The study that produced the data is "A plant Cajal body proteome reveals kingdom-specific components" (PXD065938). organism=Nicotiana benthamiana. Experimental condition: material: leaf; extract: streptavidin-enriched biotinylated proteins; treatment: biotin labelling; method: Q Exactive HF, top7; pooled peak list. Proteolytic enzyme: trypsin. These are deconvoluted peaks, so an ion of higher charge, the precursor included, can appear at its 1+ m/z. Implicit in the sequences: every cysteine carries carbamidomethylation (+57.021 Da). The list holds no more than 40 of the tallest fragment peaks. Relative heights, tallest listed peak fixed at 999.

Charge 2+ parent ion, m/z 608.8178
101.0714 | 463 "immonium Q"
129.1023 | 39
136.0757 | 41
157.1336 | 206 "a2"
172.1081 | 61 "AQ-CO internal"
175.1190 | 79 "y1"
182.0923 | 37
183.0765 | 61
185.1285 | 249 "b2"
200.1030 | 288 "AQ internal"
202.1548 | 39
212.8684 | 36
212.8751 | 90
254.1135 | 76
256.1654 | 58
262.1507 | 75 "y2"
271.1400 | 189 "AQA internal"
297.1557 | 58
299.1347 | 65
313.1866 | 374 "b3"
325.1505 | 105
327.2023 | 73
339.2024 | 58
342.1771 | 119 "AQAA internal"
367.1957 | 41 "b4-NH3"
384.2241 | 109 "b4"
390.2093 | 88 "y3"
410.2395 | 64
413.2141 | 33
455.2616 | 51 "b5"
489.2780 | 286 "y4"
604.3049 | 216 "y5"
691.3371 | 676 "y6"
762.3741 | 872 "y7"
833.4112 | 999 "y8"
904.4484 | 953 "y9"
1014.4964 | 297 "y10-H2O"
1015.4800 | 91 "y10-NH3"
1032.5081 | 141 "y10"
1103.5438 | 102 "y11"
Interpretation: IAQAAASDVQSR
Posterior probability: 0.99
Mods: none
Molecular formula: C49H85N17O19
Precursor error: +0.2 ppm
Precursor neutral mass: 1215.621 Da
Residues whose order the peaks leave open: none